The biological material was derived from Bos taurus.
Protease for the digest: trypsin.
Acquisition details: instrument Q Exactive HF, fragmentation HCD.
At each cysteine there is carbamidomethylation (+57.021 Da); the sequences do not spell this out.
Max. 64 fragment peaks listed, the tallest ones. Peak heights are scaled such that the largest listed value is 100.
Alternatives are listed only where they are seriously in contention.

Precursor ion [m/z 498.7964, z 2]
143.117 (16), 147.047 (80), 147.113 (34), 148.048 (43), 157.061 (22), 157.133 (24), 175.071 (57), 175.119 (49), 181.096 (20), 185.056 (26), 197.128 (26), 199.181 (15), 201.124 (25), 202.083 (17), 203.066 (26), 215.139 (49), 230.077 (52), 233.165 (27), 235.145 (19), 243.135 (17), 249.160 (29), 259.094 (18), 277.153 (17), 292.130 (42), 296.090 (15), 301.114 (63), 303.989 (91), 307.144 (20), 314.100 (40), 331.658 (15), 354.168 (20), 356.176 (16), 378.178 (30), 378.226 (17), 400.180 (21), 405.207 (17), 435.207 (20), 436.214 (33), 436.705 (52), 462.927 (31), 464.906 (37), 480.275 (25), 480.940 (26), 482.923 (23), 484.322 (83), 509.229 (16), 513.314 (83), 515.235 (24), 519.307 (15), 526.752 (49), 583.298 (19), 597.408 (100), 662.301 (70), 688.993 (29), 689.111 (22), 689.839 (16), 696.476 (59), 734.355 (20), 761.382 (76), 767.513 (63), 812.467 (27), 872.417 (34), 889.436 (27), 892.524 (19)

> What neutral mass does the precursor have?
995.578 Da, the result of (m/z minus 1.00728) times 2.

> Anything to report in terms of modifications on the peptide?
Modifications to report: none.

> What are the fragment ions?
597.408 is y5, 484.322 is y4, 767.513 is y7, 301.114 is b3, 696.476 is y6, 230.077 is b2, 175.119 is y1, 400.180 is b4, 202.083 is a2

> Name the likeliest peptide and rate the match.
* NDAVLPLVR (0.99)

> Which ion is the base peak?
The peak at m/z 597.408 is y5: the last 5 residues (LPLVR), charge 1+.

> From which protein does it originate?
Ras GTPase-activating protein 2 (RASA2, F1N795), residues 358 to 366.

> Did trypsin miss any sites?
The peptide contains none.